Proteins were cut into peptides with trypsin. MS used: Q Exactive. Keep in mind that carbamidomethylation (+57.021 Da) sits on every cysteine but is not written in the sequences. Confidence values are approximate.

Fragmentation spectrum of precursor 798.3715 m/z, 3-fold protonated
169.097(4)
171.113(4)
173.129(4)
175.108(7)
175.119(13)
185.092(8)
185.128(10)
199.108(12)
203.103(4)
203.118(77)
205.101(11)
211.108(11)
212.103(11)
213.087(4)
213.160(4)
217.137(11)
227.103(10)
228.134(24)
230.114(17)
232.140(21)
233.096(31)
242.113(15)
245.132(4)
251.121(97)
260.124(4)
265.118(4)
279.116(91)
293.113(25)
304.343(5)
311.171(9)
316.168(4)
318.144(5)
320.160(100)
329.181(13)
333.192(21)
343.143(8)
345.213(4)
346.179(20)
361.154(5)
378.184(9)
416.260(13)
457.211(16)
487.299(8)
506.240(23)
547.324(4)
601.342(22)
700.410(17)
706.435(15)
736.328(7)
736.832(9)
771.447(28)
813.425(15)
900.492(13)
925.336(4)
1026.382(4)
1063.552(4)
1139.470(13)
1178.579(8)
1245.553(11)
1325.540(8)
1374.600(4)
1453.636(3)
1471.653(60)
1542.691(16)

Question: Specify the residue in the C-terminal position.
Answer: Lysine, symbol K.

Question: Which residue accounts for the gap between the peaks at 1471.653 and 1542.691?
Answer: Difference 71.038, in line with alanine (A) (residue mass 71.037).

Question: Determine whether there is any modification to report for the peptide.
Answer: No modification to report.

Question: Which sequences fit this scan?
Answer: FMVQTMLAPEGEMDHETLWK
Est. probability: 0.99

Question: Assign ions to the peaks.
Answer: a2 251.121 | b2 279.116 | int. VQT-H2O 311.171 | y2-NH3 316.168 | int. VQT 329.181 | y2 333.192 | int. QTM-H2O 343.143 | int. TML 346.179 | int. QTM 361.154 | b3 378.184 | b4 506.240 | y4 547.324 | y12++ 736.328 | y12++ iso1 736.832 | y6 813.425 | y10 1245.553 | y11 1374.600 | y12-H2O 1453.636 | y12 1471.653 | y13 1542.691

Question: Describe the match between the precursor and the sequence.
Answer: Theoretical m/z 798.3707; mass error +1.0 ppm.

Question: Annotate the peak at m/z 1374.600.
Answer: Ion y11 is the peak at m/z 1374.600: the last 11 residues (EGEMDHETLWK), charge 1+.

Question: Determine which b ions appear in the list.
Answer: b2, b3 and b4.

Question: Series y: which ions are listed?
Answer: y2, y4, y6, y10, y11, y12 and y13.